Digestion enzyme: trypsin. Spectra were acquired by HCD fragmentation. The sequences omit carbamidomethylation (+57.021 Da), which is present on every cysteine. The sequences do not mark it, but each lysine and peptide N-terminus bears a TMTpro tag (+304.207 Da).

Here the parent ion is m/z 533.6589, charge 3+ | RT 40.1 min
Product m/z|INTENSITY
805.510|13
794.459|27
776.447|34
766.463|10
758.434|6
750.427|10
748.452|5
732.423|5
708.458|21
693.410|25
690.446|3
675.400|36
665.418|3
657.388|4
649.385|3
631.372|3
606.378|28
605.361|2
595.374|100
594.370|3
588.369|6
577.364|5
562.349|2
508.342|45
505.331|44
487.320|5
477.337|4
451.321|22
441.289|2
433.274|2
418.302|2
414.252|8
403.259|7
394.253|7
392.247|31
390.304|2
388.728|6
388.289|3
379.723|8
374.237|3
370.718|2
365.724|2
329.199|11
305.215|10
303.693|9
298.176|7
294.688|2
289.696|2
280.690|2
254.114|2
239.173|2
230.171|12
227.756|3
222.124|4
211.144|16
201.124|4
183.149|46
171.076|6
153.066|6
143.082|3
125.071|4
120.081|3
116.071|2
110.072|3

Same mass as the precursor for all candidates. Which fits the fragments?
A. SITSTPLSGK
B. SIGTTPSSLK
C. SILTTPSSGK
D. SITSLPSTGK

A, that is, SITSTPLSGK. The counts of b and y ions that match are 11 for A, 4 for B, 5 for C and 6 for D.

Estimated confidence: very high, 99%
Annotated peaks:
- 183.149: internal PL-CO
- 201.124: internal LS
- 211.144: internal PL
- 298.176: internal PLS
- 305.215: whole tag
- 392.247: b1
- 394.253: y5-H2O++
- 403.259: y5++
- 451.321: y1
- 477.337: a2
- 487.320: b2-H2O
- 505.331: b2
- 508.342: y2
- 577.364: y3-H2O
- 588.369: b3-H2O
- 595.374: y3
- 606.378: b3
- 665.418: a4
- 675.400: b4-H2O
- 690.446: y4-H2O
- 693.410: b4
- 708.458: y4
- 766.463: a5
- 776.447: b5-H2O
- 794.459: b5
- 805.510: y5